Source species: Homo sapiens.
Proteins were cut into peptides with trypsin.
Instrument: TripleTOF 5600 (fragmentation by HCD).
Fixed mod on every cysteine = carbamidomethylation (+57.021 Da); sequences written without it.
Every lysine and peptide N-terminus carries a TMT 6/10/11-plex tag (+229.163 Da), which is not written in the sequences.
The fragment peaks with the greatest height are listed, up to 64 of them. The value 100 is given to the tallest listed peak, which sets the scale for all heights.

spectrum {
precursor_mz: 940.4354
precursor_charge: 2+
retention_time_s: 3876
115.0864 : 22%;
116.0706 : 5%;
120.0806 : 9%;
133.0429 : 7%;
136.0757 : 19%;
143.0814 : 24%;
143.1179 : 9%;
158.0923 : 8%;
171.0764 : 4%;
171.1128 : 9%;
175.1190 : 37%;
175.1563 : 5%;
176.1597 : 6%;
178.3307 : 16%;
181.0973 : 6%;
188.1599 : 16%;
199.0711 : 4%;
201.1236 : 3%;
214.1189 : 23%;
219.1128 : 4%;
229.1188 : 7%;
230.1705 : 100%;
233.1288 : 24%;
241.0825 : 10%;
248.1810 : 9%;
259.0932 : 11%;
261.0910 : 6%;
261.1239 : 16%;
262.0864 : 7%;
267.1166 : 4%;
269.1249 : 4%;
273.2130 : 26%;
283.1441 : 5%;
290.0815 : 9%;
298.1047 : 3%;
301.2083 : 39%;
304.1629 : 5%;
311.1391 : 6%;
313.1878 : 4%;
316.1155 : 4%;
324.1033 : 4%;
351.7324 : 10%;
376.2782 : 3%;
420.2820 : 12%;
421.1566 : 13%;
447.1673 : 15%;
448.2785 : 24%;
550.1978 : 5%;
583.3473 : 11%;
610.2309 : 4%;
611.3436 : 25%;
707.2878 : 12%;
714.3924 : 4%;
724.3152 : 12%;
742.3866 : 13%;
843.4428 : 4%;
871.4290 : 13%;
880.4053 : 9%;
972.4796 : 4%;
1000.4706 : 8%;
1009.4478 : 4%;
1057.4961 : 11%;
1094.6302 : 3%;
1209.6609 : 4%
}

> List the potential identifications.
AFYMEEGVPYCER
ID confidence: 0.99

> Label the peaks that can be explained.
120.0806 imm F, 133.0429 imm C(cam), 136.0757 imm Y, 158.0923 y1-NH3, 175.1190 y1, 230.1705 intact tag, 233.1288 int PY-CO, 241.0825 int EE-H2O, 259.0932 int EE, 261.0910 int ME, 261.1239 int PY, 262.0864 int CE-CO, 273.2130 a1, 283.1441 int FY-CO, 290.0815 int CE, 298.1047 int EEG-H2O, 301.2083 b1, 304.1629 y2, 311.1391 int FY, 316.1155 int EEG, 324.1033 int YC, 420.2820 a2, 421.1566 int PYC, 447.1673 y3-NH3, 448.2785 b2, 550.1978 int PYCE, 583.3473 a3, 610.2309 y4-NH3, 611.3436 b3, 707.2878 y5-NH3, 714.3924 a4, 724.3152 y5, 742.3866 b4, 871.4290 b5, 880.4053 y7, 972.4796 a6, 1000.4706 b6, 1009.4478 y8, 1057.4961 b7

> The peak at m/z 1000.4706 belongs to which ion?
Peak m/z 1000.4706 -> b6: the first 6 residues (AFYMEE), charge 1+.

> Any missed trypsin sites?
Zero.

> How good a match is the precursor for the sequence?
Theory gives m/z 940.4314; the error is then +4.2 ppm.